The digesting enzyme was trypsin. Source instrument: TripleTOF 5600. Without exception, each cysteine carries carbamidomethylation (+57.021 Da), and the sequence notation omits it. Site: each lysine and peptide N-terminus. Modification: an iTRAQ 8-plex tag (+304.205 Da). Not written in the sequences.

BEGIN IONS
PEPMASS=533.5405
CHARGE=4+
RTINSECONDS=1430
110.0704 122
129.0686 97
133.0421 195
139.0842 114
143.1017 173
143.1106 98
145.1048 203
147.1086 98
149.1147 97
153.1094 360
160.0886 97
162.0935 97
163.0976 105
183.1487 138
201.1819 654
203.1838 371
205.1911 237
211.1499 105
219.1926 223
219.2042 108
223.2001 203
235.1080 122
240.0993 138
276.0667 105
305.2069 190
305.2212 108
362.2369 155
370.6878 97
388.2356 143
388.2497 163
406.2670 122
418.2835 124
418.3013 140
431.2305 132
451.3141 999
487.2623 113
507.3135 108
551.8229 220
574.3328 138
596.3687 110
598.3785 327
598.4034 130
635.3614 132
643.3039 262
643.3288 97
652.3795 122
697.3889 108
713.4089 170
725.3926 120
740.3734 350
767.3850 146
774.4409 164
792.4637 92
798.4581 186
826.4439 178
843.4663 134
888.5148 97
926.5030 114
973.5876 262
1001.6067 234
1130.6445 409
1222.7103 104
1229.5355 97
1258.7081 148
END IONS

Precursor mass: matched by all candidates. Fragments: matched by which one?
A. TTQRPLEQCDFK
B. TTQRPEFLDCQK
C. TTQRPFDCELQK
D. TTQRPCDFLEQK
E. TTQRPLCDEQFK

A
Matches among the b and y ions: 11 for A, 5 for B, 5 for C, 5 for D and 8 for E.

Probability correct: 0.99
Marked peaks: y1 (451.3141), b7 (1130.6445), y9-NH3^2 (740.3734), y2 (598.3785), b6 (1001.6067), Imm-C(cam) (133.0421), y3 (713.4089), b4-NH3 (774.4409), b8 (1258.7081), b10^2 (767.3850), b3 (635.3614), b1 (406.2670), b2 (507.3135), b5 (888.5148)